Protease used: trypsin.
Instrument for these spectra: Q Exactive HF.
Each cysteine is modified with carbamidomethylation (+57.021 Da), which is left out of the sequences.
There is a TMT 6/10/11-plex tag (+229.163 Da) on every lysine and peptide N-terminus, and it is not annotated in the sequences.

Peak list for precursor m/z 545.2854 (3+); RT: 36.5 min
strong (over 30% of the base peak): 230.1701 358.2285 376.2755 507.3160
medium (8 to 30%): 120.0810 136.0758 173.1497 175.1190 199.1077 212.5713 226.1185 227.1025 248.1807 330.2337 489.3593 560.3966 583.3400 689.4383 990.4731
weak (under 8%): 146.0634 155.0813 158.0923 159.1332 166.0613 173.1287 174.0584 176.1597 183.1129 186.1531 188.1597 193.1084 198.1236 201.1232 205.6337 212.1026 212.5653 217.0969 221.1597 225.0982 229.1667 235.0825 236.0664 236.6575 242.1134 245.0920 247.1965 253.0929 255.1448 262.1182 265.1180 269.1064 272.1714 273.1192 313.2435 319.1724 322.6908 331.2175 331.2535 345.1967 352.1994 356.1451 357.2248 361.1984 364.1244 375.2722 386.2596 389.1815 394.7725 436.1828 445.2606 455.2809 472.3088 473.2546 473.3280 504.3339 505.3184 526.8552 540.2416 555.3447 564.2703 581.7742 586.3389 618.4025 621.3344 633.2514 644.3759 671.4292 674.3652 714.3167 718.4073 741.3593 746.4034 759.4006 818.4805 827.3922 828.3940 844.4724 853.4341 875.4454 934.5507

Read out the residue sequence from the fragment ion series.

The precursor m/z of 545.2854 at charge 3+ translates to a neutral mass of 1632.834 Da.

y series read C-terminus first; origin at water plus a proton (19.018):
y1 376.2755: +357.2577 = K(+229.16)
y2 507.3160: +131.0405 = M
y3 644.3759: +137.0599 = H
y4 759.4006: +115.0247 = D
What remains between the final y ion and the whole peptide (MH+)? 874.44 = a gap (residues unknown)

Reading the b ions from the N-terminus, with a proton (1.007) as the start:
b1 358.2285: +357.2212 = Q with the terminal +229.16
b2 455.2809: +97.0524 = P
b3 583.3400: +128.0591 = Q
b4 746.4034: +163.0634 = Y
b5 875.4454: +129.0420 = E
b6 990.4731: +115.0277 = D
Subtract the last b ion from the whole peptide (MH+, less water): 625.36 = a gap (residues unknown)

The match is the peptide QPQYEDHMK. Its calculated mass is 1632.834 Da.

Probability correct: 0.99
Marked peaks: immonium Y at 136.0758 | whole tag at 230.1701 | y3^2 at 322.6908 | a1 at 330.2337 | b1 at 358.2285 | y1 at 376.2755 | PQY internal at 389.1815 | b2 at 455.2809 | y2 at 507.3160 | a3 at 555.3447 | b7^2 at 564.2703 | y7-NH3^2 at 581.7742 | b3 at 583.3400 | PQYED internal at 633.2514 | y3 at 644.3759 | a4 at 718.4073 | b4 at 746.4034 | y4 at 759.4006 | b5 at 875.4454 | b6 at 990.4731